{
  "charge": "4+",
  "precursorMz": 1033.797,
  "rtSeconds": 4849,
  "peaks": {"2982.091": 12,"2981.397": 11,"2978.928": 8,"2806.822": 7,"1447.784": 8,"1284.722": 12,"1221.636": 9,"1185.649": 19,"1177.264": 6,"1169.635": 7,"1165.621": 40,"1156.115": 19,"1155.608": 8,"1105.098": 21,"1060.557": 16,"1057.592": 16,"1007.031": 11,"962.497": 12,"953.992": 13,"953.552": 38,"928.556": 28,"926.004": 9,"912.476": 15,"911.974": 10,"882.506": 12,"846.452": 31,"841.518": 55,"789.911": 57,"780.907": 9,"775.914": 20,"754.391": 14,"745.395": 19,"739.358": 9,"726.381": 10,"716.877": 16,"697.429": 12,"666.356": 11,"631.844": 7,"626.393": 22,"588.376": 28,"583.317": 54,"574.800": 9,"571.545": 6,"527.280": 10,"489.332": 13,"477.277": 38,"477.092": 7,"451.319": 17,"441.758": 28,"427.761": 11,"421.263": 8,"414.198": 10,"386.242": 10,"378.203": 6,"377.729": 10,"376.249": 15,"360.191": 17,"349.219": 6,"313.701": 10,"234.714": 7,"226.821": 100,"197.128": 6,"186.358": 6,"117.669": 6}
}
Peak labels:
451.319: y1
588.376: y2
841.518: y5
421.263: y5^2
928.556: y6
1057.592: y7
1185.649: y8
1284.722: y9
1447.784: y10
1007.031: y15^2
1105.098: y17^2
1155.608: y18^2
376.249: b1
489.332: b2
626.393: b3
313.701: b3^2
697.429: b4
349.219: b4^2
377.729: b5^2
882.506: b6
441.758: b6^2
953.552: b7
477.277: b7^2
1165.621: b9
583.317: b9^2
631.844: b10^2
754.391: b13^2
789.911: b14^2
846.452: b15^2
911.974: b16^2
962.497: b17^2
1060.557: b19^2
574.800: b9-17^2
666.356: b11-18^2
716.877: b12-18^2
745.395: b13-18^2
780.907: b14-18^2
953.992: b17-17^2
197.128: int PV
360.191: int PVY
378.203: int YLT
414.198: int PSTGA
527.280: int PSTGAI
912.476: b16^2+i
1156.115: y18^2+i
Suggested sequence: [TMTpro]-AIHAGQAPDPSTGAIMTPVYLTSTYVQESPGVHK[TMTpro]
Estimated probability: 99%
Modifications: a TMTpro tag on the N-terminus and a TMTpro tag on K34; Elemental formula: C172[13C]14H293N43[15N]4O56S; Calculated mass: 4131.1596 Da; Intensity explained: 76%; Bond coverage: 23 of 33; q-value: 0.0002; Protein: Cystathionine gamma-lyase (metB, Q6MGX4); Residues: 14-47; Species: Bdellovibrio bacteriovorus

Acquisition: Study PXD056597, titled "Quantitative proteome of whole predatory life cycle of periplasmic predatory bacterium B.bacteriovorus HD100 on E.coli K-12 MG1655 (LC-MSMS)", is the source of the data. Organism of origin: Bdellovibrio bacteriovorus HD100. Recorded for this sample: strain: HD100 and K-12 MG1655; material: cell pellet; genotype: wild type; medium: Ca/HEPES buffer. The enzyme used for digestion was trypsin. Data were collected on Orbitrap Fusion Lumos.